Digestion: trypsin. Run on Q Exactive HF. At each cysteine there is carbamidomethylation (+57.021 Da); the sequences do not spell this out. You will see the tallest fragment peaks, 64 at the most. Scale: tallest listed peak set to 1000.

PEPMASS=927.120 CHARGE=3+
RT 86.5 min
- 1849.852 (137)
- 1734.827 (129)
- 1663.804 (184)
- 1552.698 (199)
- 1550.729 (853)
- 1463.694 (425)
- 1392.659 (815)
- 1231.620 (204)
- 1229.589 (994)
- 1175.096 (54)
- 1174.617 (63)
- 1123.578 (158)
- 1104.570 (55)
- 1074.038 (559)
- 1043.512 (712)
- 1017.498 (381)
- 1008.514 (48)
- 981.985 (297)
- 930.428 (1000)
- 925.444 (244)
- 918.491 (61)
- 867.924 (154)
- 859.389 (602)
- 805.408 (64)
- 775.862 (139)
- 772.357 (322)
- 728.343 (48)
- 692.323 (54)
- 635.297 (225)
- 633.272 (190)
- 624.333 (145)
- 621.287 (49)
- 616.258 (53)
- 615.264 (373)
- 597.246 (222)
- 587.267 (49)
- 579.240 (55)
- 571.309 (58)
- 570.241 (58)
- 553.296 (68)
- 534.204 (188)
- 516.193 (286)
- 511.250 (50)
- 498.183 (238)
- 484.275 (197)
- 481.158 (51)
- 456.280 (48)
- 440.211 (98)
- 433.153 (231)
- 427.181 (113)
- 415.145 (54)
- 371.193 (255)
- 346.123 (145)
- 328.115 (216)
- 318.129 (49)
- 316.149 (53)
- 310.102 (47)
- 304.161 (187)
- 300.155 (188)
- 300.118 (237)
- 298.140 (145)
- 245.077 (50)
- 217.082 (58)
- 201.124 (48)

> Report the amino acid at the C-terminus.
Residue: arginine (R).

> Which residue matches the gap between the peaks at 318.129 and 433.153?
A difference of 115.024 is observed; it matches aspartate (D), residue mass 115.027.

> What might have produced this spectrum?
STQ[Deamidated]DTVIALDALSAYWIASHTTEER
Reliability: 0.95

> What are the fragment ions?
y2 (304.16); y5 (635.30); y6 (772.36); y7 (859.39); y8 (930.43); y9 (1043.51); y10 (1229.59); y11 (1392.66); y12 (1463.69); y13++ (775.86); y14 (1663.80); y15 (1734.83); y15++ (867.92); y16 (1849.85); y16++ (925.44); y17++ (981.99); y18++ (1017.50); y19++ (1074.04); y20++ (1123.58); y22++ (1231.62); b3 (318.13); b4 (433.15); b5 (534.20); b6 (633.27); b3-H2O (300.12); b4-H2O (415.15); b5-H2O (516.19); b6-H2O (615.26); b7-H2O (728.34); int. TV (201.12); int. DT (217.08); int. Q[Deamidated]D (245.08); int. DTV-H2O (298.14); int. ALD (300.16); int. DTV (316.15); int. TQ[Deamidated]D-H2O (328.12); int. TQ[Deamidated]D (346.12); int. ALDA (371.19)

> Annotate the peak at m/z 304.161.
mz=304.161; ion=y2; description=the last 2 residues (ER), charge 1+

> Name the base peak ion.
The peak at m/z 930.428 comes from y8, that is, the last 8 residues (ASHTTEER), charge 1+.